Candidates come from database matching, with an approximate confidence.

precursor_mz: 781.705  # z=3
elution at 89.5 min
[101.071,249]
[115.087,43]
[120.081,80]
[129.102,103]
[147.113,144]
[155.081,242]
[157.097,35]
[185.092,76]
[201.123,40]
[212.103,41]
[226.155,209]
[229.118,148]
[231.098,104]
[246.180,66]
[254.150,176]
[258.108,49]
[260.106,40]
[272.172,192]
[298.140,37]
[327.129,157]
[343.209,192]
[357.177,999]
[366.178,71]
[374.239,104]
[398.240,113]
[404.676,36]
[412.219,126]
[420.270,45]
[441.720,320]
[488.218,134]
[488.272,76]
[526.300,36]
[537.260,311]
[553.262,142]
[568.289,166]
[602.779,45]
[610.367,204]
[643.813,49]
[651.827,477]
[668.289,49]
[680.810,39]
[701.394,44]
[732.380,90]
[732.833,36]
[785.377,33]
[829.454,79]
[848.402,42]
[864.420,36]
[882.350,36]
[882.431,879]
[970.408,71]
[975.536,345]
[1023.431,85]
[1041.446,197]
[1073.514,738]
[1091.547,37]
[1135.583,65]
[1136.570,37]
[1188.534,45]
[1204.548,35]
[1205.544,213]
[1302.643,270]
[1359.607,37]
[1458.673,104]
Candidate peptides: {"PSPEAADSASGAPNDFQNNVQVK": "high"}
Formula: C98H151N29O38; Calculated mass: 2342.0775 Da; Intensity explained: 29%; Organism: Homo sapiens; Measured neutral mass: 2342.093 Da; Order not fixed by the main ion series: P1-S2, P3-A6, S8-G11, P13-N14, D15-F16, N18-V20
Fragment matches: 101.071 [imm Q]; 120.081 [imm F]; 129.102 [y1-H2O]; 147.113 [y1]; 157.097 [a2]; 185.092 [b2]; 246.180 [y2]; 254.150 [a3]; 258.108 [int. AAD]; 298.140 [int. PEA]; 327.129 [int. PND]; 374.239 [y3]; 553.262 [b6]; 651.827 [y11^2]; 668.289 [b7]; 701.394 [y6]; 829.454 [y7]; 970.408 [b11]; 1023.431 [b12-H2O]; 1041.446 [b12]; 1091.547 [y9]; 1302.643 [y11]

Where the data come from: Source species: Homo sapiens. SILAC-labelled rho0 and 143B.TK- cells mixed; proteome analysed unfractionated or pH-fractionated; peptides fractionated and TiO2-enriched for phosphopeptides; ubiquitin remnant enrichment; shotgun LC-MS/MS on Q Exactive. The sample: material: cells; strain: 143B.TK- and its rho0 derivative (mixed); method: SILAC labelling, Q Exactive; silac mix: rho0 cells versus parental 143B.TK- cells. How were the ions fragmented? By HCD.